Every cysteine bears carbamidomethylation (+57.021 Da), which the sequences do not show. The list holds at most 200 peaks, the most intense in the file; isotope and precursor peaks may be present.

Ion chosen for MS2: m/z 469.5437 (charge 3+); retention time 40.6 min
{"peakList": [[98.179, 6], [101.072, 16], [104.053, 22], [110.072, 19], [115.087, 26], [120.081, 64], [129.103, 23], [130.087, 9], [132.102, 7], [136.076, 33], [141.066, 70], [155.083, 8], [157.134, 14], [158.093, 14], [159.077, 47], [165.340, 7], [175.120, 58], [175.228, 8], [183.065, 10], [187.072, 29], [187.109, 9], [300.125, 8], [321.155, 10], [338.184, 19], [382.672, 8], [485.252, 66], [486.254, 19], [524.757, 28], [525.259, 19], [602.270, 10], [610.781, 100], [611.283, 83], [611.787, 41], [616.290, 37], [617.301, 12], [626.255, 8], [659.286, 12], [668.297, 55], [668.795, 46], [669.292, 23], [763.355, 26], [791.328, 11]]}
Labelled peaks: y1 +R (175.120), y2 +Y (338.184), y3 +F (485.252), y4 +M (616.290), y5 +F (763.355), y7^2 +RE (524.757), y9^2 +GD (610.781), y10^2 +D (668.297), b2 +AD (187.072), b7 (791.328), y1-NH3 (158.093), y2-NH3 (321.155), y9-NH3^2 (602.270), y10-H2O^2 (659.286), b6-H2O (626.255), a2 (159.077), imm(M) (104.053), imm(F) (120.081), imm(Y) (136.076), y3 M+1 (486.254), y7^2 M+1 (525.259), y9^2 M+1 (611.283), y9^2 M+2 (611.787), y10^2 M+1 (668.795), y10^2 M+2 (669.292)
Best match: ADGDREFMFYR (99%)
Mods: none; Monoisotopic mass: 1405.6085 Da; Backbone bonds with an ion: 8 of 10; Neutral mass: 1405.609 Da; Residues the ladder does not order: G3-D4, R5-E6

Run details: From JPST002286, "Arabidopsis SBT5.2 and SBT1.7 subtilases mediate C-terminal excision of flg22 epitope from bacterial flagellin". The study sought Arabidopsis apoplastic proteases that cleave bacterial flagellin at the C-terminus of the flg22 epitope. Proteins secreted into submerged culture medium were separated by native two-dimensional electrophoresis, active gel pieces were found with a fluorescence-quenching substrate and identified by in-gel digestion proteomics. Flagellin digests made with medium from wild-type and subtilase mutant plants were compared, and the leaf apoplast proteome was compared with the submerged culture medium proteome. Apoplastic fluid or o-chlorophenol-extracted culture medium proteins (or gel pieces) reduced with TCEP, alkylated, Lys-C/trypsin digested, C18 desalted; flagellin digests extracted without trypsin. Nano-LC C18, Q Exactive DDA, HCD top10. The sample: organism: Arabidopsis thaliana; strain: Columbia; material: submerged culture medium; genotype: wild type; medium: B5 liquid medium with 1% sucrose; extract: Lys-C/trypsin digest. The digest was prepared with trypsin. How were the spectra acquired? On Q Exactive, using HCD.